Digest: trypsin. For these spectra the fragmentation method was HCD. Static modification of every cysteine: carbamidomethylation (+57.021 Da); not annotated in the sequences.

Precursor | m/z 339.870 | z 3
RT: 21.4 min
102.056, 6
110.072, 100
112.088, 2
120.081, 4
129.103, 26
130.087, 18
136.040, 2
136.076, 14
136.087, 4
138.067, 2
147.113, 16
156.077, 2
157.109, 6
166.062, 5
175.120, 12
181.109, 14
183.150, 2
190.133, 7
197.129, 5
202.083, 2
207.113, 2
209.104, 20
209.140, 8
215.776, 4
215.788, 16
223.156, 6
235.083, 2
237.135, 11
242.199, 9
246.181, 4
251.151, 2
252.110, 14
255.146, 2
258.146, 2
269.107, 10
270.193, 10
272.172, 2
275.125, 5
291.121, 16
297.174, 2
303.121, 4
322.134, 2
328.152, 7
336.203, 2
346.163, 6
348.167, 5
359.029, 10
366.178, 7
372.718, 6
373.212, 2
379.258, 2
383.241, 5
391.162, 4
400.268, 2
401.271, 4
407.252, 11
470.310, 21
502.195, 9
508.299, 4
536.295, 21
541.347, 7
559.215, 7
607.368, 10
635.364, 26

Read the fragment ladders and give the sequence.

The neutral mass of the precursor (m/z 339.870, 3+) is 1016.588 Da.

Reading the y ions from the C-terminus, with water plus a proton (19.018) as the start:
y1 147.113: +128.095 = K
y2 246.181: +99.068 = V
y3 383.241: +137.060 = H
What is left from the last y ion to MH+: 634.35 = residues not identified by this step

The b ladder begins at 1.007 (a proton) and is read from the N-terminus:
b2 270.193: +269.186 = maybe L/I + R; order not shown
b3 407.252: +137.059 = H
b4 536.295: +129.043 = E
b5 635.364: +99.069 = V
Between the last b ion and the whole peptide (MH+ - H2O): 364.22 = residues not identified by this step

Reading, N- to C-terminus: <269.186>HEVHVK (unresolved stretches are given as masses).

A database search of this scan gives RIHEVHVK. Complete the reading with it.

269.186 Da is RI, whose residues add up to 269.185.
The whole peptide comes to 1016.588 Da, against 1016.588 measured.

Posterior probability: 99%
Fragment matches: 102.056: E immonium; 110.072: H immonium; 112.088: R-NH3 immonium; 129.103: y1-H2O; 130.087: y1-NH3; 147.113: y1; 242.199: a2; 246.181: y2; 270.193: b2; 297.174: y5-H2O^2; 336.203: internal VHV; 348.167: internal HEV-H2O; 366.178: internal HEV; 379.258: a3; 383.241: y3; 407.252: b3; 508.299: a4; 536.295: b4; 607.368: a5; 635.364: b5